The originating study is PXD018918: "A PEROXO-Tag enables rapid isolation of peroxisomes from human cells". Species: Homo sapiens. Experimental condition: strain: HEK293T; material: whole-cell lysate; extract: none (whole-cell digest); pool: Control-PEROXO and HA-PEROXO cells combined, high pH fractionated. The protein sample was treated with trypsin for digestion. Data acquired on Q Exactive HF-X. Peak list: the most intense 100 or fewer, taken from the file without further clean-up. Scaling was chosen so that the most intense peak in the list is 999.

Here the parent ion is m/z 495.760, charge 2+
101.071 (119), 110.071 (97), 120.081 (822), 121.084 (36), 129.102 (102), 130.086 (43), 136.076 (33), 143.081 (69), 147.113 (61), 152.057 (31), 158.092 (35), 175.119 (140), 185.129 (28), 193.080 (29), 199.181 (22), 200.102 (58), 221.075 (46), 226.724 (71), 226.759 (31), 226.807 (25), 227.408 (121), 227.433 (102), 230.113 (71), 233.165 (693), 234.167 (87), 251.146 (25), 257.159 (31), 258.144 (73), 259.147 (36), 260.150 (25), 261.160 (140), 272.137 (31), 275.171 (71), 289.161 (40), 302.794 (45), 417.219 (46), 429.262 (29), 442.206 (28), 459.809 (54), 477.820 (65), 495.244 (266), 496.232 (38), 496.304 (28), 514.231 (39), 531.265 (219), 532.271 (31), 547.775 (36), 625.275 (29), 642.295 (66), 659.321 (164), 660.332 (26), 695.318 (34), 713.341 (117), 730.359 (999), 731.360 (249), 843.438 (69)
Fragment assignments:
101.07,imm(Q)
120.08,imm(F)
121.08,imm(F) M+1
158.09,y1-17
175.12,y1
185.13,int IA
200.10,int AQ
233.17,a2
234.17,a2 M+1
261.16,b2
272.14,y2-17
289.16,y2
417.22,y3
442.21,int AQNQ
514.23,y4-17
531.27,y4
532.27,y4 M+1
642.30,y5-17
659.32,y5
713.34,y6-17
730.36,y6
731.36,y6 M+1
843.44,y7
Possible peptides:
1. FIAQNQNR - 99%
Theoretical neutral mass: 989.5043 Da | Intensity explained: 70% | Protein match: Melanoma-associated antigen D4 (MAGED4, Q96JG8) | Taxon: Homo sapiens | Observed mass: 989.505 Da | Order not shown by the fragments: none